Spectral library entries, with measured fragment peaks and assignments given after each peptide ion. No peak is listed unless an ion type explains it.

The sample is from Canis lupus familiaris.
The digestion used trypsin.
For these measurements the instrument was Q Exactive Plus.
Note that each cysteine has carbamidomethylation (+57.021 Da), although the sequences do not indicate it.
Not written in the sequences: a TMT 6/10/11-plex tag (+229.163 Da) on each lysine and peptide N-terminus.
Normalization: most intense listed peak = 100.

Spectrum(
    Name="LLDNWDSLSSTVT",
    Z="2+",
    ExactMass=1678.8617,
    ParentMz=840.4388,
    peak_list=[
    (102.055, 8, "y1-H2O"),
    (159.092, 100, "Imm-W"),
    (201.123, 44, "y2-H2O"),
    (219.133, 16, "y2"),
    (230.170, 64, "cleaved tag"),
    (270.144, 17, "int SLS-H2O"),
    (288.155, 13, "int SLS"),
    (302.170, 8, "y3-H2O"),
    (315.259, 11, "a1"),
    (343.253, 26, "b1"),
    (456.337, 22, "b2"),
    (571.367, 46, "b3"),
    (685.408, 94, "b4"),
    (843.489, 10, "a5"),
    (871.484, 26, "b5"),
    (986.513, 68, "b6"),
    (1045.549, 8, "a7"),
    (1055.534, 66, "b7-H2O"),
    (1073.546, 76, "b7"),
    (1186.631, 18, "b8"),
    (1255.645, 6, "b9-H2O"),
    (1273.650, 8, "b9")
]
)
Match probability: 0.99